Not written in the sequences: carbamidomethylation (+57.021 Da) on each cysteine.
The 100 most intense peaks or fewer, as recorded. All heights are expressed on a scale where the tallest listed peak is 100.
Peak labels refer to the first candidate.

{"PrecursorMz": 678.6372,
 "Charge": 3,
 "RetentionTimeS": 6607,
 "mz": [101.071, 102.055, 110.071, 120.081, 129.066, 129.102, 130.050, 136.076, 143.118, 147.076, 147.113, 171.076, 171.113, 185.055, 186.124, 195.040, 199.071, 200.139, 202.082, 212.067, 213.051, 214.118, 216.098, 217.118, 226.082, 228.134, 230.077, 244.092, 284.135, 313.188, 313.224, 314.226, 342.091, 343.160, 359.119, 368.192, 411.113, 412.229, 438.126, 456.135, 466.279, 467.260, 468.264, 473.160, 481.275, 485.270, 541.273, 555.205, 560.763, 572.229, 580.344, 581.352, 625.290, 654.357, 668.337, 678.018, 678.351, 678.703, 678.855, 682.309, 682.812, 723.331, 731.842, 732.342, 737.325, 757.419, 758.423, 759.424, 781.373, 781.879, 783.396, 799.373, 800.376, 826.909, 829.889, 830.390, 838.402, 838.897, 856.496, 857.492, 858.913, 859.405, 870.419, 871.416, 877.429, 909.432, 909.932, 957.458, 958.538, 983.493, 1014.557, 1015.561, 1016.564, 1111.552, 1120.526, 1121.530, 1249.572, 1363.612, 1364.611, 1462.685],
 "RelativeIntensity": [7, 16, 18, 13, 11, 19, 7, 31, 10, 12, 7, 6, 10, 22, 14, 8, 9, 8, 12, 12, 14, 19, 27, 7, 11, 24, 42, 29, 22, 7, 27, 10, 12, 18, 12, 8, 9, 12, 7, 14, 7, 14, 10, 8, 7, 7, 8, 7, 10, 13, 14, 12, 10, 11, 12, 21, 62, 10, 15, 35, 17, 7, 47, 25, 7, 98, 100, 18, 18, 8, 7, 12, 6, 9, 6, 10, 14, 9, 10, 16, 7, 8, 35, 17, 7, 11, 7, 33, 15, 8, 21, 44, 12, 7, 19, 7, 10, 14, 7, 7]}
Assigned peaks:
- y1, 147.076
- y2, 284.135
- y3, 412.229
- y4, 541.273
- y5, 654.357
- y6, 783.396
- y7, 870.419
- y8, 957.458
- y9, 1120.526
- y9++, 560.763
- y10, 1249.572
- y10++, 625.290
- y11, 1363.612
- y11++, 682.309
- y12, 1462.685
- y12++, 731.842
- y13++, 781.373
- y14++, 838.402
- b2, 230.077
- b3, 359.119
- b4, 473.160
- b5, 572.229
- y1-H2O, 129.066
- y1-NH3, 130.050
- y12-NH3++, 723.331
- y14-NH3++, 829.889
- b2-H2O, 212.067
- b2-NH3, 213.051
- b3-NH3, 342.091
- b4-NH3, 456.135
- b5-NH3, 555.205
- a2, 202.082
- NVV internal, 313.188
- ENV internal, 343.160
- immonium Q, 101.071
- immonium E, 102.055
- immonium H, 110.071
- immonium Y, 136.076
- y11++ 13C, 682.812
- y12++ 13C, 732.342
- y13++ 13C, 781.879
- y14-NH3++ 13C, 830.390
- y14++ 13C, 838.897
- y7 13C, 871.416
- y9 13C, 1121.530
- y11 13C, 1364.611
ID: DNENVVNEYSSELEKHQ
ID confidence: very high
Monoisotopic mass: 2032.8974 Da
Mass error: -3.7 ppm
Intensity explained: 43%
Bond coverage: 15 of 16
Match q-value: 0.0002
Protein: Fibrinogen beta chain (FGB, P02675)
Position in protein: 164-180
Precursor neutral mass: 2032.890 Da
Stretches of unproven order: D1-N2

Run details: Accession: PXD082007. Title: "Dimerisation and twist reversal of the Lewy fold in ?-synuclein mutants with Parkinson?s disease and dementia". Species sampled: Homo sapiens. For digestion, trypsin was used. Fragmented using HCD.